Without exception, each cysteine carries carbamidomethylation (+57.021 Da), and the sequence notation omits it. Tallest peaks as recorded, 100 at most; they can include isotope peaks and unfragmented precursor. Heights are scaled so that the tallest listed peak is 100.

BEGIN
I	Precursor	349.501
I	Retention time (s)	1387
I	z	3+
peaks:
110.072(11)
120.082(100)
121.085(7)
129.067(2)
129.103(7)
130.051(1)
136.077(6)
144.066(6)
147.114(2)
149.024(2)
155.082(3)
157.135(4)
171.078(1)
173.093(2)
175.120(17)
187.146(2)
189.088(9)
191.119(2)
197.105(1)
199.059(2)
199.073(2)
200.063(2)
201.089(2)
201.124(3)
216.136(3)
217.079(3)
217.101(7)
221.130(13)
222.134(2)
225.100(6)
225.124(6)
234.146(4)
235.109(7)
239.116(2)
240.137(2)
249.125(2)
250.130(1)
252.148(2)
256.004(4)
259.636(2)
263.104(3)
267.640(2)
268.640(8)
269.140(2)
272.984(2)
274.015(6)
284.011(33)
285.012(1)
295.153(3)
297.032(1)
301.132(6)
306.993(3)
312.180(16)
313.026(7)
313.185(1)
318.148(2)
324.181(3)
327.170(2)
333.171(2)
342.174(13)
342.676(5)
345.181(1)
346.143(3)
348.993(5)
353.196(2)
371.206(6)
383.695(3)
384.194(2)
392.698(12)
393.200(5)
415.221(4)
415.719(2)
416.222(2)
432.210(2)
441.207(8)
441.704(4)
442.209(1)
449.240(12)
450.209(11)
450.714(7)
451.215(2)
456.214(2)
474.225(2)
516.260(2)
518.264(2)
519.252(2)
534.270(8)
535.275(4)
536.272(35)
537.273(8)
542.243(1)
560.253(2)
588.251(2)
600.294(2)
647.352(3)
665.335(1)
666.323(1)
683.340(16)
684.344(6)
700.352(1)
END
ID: FDTFSHHR
Match confidence: secure, 99%
Mods: none
Calculated monoisotopic mass: 1045.4730 Da
Bond coverage: 7 of 7
Precursor neutral mass: 1045.481 Da
Residues the ladder does not order: none
Fragment assignments:
175.120	y1
312.180	y2
449.240	y3
225.124	y3^2
536.272	y4
268.640	y4^2
683.340	y5
342.174	y5^2
392.698	y6^2
450.209	y7^2
263.104	b2
295.153	y2-NH3
432.210	y3-NH3
518.264	y4-H2O
259.636	y4-H2O^2
665.335	y5-H2O
333.171	y5-H2O^2
383.695	y6-H2O^2
441.207	y7-H2O^2
346.143	b3-H2O
235.109	a2
197.105	int SH-CO
221.130	int TF-CO
225.100	int SH
249.125	int TF
110.072	Imm-H
120.082	Imm-F
121.085	Imm-F 13C
222.134	int TF-CO 13C
269.140	y4^2 13C
313.185	y2 13C
342.676	y5^2 13C
384.194	y6-H2O^2 13C
393.200	y6^2 13C
450.714	y7^2 13C
451.215	y7^2 13C2
537.273	y4 13C
684.344	y5 13C

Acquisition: The analysed material came from Homo sapiens. The experiment used HCD for fragmentation.